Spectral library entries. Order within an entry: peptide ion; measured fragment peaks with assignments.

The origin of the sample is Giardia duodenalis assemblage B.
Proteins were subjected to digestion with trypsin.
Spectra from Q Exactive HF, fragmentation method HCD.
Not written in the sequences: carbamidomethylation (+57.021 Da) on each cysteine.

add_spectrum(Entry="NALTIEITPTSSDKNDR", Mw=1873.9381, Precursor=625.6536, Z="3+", mz=np.array([129.102, 136.076, 141.066, 147.112, 158.092, 175.119, 186.087, 187.144, 197.128, 215.139, 215.991, 239.094, 240.134, 243.133, 299.171, 326.171, 344.179, 380.144, 382.209, 400.218, 457.266, 510.241, 532.283, 560.765, 617.310, 660.373, 665.305, 672.823, 681.828, 738.366, 788.901, 821.391, 822.410, 892.435, 922.418, 950.475, 1019.475, 1120.519, 1233.602, 1362.646]), rel=np.array([249, 261, 134, 156, 600, 308, 543, 434, 96, 534, 170, 94, 117, 262, 412, 119, 306, 97, 145, 105, 141, 548, 151, 313, 139, 115, 107, 129, 208, 129, 99, 183, 180, 148, 125, 93, 999, 337, 120, 108]), assignment=["", "", "", "", "a(2)", "y(1)", "b(2)", "int(LT-CO)", "int(LT-H2O)", "int(LT)", "", "", "", "int(IE)", "b(3)", "int(TIE-H2O)", "int(TIE)", "", "b(4)-H2O", "b(4)", "int(LTIE)", "y(9)++", "y(4)", "y(10)++", "y(11)++", "", "", "y(12)-H2O++", "y(12)++", "y(13)++", "y(14)++", "", "", "", "y(8)", "", "y(9)", "y(10)", "y(11)", "y(12)"])
Match probability: 0.99

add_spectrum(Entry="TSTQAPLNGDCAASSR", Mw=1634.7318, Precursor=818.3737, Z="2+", mz=np.array([127.497, 161.092, 171.077, 175.119, 183.149, 189.087, 200.104, 212.103, 216.444, 230.113, 254.114, 262.151, 272.124, 283.140, 289.150, 301.151, 307.160, 317.145, 349.183, 382.172, 400.181, 418.194, 436.182, 453.209, 454.194, 471.220, 489.230, 491.258, 574.261, 609.781, 651.290, 664.801, 823.339, 824.332, 937.381, 938.373, 1050.461, 1130.495, 1147.516, 1218.554]), rel=np.array([39, 30, 38, 29, 29, 85, 47, 48, 84, 142, 32, 27, 58, 38, 28, 75, 31, 27, 51, 38, 53, 53, 51, 72, 48, 79, 103, 26, 140, 71, 111, 31, 134, 30, 105, 55, 52, 52, 999, 186]), assignment=["", "a(2)", "b(2)-H2O", "y(1)", "", "b(2)", "int(QA)", "int(TQ-H2O)", "", "int(TQ)", "", "y(2)", "b(3)-H2O", "int(TQA-H2O)", "", "int(TQA)", "", "int(STQ)", "y(3)", "", "b(4)-H2O", "b(4)", "", "", "", "b(5)-H2O", "b(5)", "y(5)", "y(11)++", "y(12)++", "y(6)", "y(13)-H2O++", "y(8)", "", "y(9)", "", "y(10)", "y(11)-NH3", "y(11)", "y(12)"])
Match probability: 0.99